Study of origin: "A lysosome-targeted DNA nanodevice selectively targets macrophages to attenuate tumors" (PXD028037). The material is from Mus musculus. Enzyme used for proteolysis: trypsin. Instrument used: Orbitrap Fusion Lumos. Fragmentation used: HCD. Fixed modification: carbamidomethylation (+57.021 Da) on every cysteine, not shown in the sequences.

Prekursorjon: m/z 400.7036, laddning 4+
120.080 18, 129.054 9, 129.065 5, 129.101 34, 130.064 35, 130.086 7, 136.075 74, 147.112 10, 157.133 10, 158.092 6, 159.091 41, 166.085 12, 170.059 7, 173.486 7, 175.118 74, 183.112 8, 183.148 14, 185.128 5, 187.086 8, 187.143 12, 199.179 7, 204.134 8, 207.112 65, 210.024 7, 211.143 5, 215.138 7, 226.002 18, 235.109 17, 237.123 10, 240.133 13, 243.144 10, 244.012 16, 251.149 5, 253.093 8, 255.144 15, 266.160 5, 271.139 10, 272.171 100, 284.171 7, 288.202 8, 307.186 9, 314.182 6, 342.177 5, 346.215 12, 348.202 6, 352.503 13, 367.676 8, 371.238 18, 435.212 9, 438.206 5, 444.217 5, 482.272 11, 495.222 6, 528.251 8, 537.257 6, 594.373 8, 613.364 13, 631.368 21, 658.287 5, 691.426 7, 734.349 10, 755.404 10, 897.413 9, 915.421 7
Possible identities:
1. EKIEHDYWQVPR	90%
PTMs: none
Molecular formula: C73H106N20O21
Theoretical neutral mass: 1598.7841 Da
Precursor error: +0.7 ppm
Explained intensity: 42%
Bonds covered: 4 of 11
Observed mass: 1598.785 Da
Matched peaks:
* 136.08 = immonium Y
* 158.09 = y1-NH3+
* 159.09 = immonium W
* 175.12 = y1+
* 240.13 = b2-H2O+
* 253.09 = int(HD)
* 255.14 = y2-NH3+
* 272.17 = y2+
* 367.68 = b6-H2O++
* 371.24 = y3+
* 482.27 = y4-NH3+
* 495.22 = int(IEHD)
* 734.35 = b6-H2O+
* 897.41 = b7-H2O+
* 915.42 = b7+